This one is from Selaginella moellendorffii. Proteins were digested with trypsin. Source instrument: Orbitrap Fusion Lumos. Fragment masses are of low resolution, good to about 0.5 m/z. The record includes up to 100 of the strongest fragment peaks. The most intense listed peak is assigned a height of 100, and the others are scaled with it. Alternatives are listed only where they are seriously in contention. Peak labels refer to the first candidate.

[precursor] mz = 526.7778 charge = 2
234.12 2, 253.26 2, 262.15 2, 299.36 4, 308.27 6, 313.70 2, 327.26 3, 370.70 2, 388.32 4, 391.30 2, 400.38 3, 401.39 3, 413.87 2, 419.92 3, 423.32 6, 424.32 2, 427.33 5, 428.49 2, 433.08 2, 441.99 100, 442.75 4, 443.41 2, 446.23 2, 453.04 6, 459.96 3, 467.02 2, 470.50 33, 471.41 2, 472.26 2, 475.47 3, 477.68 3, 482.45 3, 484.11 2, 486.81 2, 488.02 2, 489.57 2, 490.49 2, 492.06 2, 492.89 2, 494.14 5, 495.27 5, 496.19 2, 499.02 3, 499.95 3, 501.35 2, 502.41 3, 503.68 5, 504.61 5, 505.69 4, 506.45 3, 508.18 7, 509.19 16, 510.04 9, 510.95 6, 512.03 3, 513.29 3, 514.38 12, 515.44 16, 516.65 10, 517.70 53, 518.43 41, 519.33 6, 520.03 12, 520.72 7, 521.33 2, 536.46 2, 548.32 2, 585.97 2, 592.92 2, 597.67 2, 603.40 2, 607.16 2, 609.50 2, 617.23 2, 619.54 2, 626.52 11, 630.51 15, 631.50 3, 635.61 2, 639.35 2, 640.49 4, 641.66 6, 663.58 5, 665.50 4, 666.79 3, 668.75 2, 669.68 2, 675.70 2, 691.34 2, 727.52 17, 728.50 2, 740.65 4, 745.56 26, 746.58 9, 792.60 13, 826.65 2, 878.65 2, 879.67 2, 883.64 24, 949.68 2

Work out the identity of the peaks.
y3 388.32
y5 630.51
y6 745.56
y7(2+) 441.99
y8(2+) 470.50
b3 308.27
b4 423.32
b5 536.46
b6 665.50
b8 878.65
y6-18 727.52
p-18(2+) 517.70
b4 isotope 424.32
y5 isotope 631.50
y6 isotope 746.58

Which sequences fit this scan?
LGHDLENVR (almost certain)

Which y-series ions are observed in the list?
y3, y5, y6, y7 and y8.

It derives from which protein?
Alpha-1,4 glucan phosphorylase (SELMODRAFT_164611, D8QTF4), residues 112 to 120.

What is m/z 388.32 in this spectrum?
The identity of the m/z 388.32 peak is y3: the last 3 residues (NVR), charge 1+.

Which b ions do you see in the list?
b3, b4, b5, b6 and b8.